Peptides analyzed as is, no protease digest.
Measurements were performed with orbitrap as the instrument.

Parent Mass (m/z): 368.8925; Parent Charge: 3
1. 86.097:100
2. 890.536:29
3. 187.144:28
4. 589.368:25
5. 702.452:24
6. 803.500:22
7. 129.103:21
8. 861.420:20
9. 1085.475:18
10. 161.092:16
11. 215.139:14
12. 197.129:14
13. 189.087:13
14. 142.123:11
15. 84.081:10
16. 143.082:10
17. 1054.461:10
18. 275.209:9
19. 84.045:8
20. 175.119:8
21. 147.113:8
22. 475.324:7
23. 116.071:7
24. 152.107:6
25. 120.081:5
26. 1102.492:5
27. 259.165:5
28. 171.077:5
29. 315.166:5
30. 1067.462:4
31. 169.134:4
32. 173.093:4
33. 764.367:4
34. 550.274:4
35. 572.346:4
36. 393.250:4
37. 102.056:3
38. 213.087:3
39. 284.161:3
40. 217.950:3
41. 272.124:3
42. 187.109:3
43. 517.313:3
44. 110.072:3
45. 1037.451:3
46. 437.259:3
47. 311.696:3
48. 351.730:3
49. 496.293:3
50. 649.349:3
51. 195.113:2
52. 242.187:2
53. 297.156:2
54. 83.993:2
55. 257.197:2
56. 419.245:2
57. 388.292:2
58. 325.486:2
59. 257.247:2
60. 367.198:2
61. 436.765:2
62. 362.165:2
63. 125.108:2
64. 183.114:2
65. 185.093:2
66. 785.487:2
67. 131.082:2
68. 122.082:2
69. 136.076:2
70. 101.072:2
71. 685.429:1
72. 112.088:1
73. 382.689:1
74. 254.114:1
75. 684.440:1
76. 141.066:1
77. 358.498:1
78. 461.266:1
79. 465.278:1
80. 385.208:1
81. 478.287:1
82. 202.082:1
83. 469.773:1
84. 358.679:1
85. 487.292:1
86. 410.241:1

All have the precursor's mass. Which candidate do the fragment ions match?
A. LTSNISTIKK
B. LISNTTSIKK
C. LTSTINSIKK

C. b and y ions matched: 7 for A, 5 for B and 11 for C.

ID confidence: 0.99
Marked peaks: Imm-L/I at 86.097 | y8 at 890.536 | a2 at 187.144 | y5 at 589.368 | y6 at 702.452 | y7 at 803.500 | y1-H2O at 129.103 | internal-TS-CO at 161.092 | b2 at 215.139 | b2-H2O at 197.129 | internal-TS at 189.087 | Imm-K-NH3 at 84.081 | y2 at 275.209 | y1 at 147.113 | y4 at 475.324 | internal-TS-H2O at 171.077 | internal-INS at 315.166 | y5-NH3 at 572.346 | y7-H2O^2+ at 393.250 | b3-H2O at 284.161 | y8-NH3^2+ at 437.259 | y6^2+ at 351.730 | y9^2+ at 496.293 | internal-IK at 242.187 | internal-INS-H2O at 297.156 | y2-H2O at 257.197 | y3 at 388.292 | y8-H2O^2+ at 436.765 | y7-H2O at 785.487 | y6-NH3 at 685.429 | y6-H2O at 684.440 | b4-H2O at 385.208 | internal-NS at 202.082 | y9-H2O^2+ at 487.292